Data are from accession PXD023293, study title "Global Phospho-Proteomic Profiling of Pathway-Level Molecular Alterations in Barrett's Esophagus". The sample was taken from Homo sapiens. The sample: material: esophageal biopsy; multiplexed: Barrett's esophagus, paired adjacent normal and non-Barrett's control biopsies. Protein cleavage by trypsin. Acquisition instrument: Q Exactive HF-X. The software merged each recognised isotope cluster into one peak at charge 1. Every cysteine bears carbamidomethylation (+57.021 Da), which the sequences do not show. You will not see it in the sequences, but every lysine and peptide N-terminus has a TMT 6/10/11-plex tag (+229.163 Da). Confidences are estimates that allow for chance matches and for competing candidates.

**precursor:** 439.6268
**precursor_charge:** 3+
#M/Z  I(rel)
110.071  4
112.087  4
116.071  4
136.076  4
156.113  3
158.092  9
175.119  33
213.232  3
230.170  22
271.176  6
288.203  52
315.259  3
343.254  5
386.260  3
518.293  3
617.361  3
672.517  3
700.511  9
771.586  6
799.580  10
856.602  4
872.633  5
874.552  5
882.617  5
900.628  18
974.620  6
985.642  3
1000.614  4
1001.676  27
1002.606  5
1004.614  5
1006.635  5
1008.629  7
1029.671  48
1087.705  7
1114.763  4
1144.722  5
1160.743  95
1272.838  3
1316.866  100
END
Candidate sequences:
  LKVTELR, tentative
  IKVTELR, tentative
These differ only by I and L, which have the same mass.
Fragment ions for the leading candidate: 112.087 = imm R-NH3 | 158.092 = y1-NH3 | 175.119 = y1 | 230.170 = tag ion | 271.176 = y2-NH3 | 288.203 = y2 | 315.259 = a1 | 343.254 = b1 | 518.293 = y4 | 617.361 = y5 | 672.517 = a2 | 700.511 = b2 | 771.586 = a3 | 799.580 = b3 | 872.633 = a4 | 882.617 = b4-H2O | 900.628 = b4 | 974.620 = y6 | 1001.676 = a5 | 1029.671 = b5 | 1316.866 = p